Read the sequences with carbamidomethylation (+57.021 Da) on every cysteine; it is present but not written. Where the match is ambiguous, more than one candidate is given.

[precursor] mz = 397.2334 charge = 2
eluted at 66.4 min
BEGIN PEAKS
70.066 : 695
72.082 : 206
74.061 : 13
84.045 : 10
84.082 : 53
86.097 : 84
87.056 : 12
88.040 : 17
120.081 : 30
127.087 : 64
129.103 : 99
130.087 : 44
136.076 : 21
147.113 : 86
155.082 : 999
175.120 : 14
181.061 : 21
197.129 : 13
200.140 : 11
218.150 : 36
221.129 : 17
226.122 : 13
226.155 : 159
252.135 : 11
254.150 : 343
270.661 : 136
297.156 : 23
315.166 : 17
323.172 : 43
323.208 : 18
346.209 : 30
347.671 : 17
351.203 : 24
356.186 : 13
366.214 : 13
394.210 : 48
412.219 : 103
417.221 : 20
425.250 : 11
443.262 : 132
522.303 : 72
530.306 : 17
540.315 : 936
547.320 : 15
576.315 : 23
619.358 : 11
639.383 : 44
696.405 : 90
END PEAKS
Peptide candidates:
  PGVPPGAAK: confident, 99%
Theoretical neutral mass: 792.4494 Da
Error: +3.6 ppm
Bonds covered: 7 of 8
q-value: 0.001
Cleavage: one end was not made by the enzyme
Order not shown by the fragments: G6-A7
Assignments:
147.113,y1 +K
218.150,y2 +A
346.209,y4 +GA
443.262,y5 +P
540.315,y6 +P
270.661,y6^2
639.383,y7 +V
696.405,y8 +G
155.082,b2 +PG
254.150,b3 +V
351.203,b4 +P
576.315,b7 +PGA
129.103,y1-H2O
130.087,y1-NH3
200.140,y2-H2O
127.087,a2
226.155,a3
323.208,a4
197.129,internal-VP
252.135,internal-PPG
297.156,internal-PGAA
323.172,internal-PPGA
394.210,internal-PPGAA
70.066,P immonium
72.082,V immonium
84.082,K-NH3 immonium

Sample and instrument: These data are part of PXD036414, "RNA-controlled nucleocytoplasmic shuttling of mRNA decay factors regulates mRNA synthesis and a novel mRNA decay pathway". The sample is from Saccharomyces cerevisiae. Recorded for this sample: treatment: anti-FLAG pull-down (bait Xrn1-FLAG); extract: SDS-PAGE in-gel tryptic digest. Proteolysis was carried out with trypsin. Run on Q Exactive, fragmented with HCD.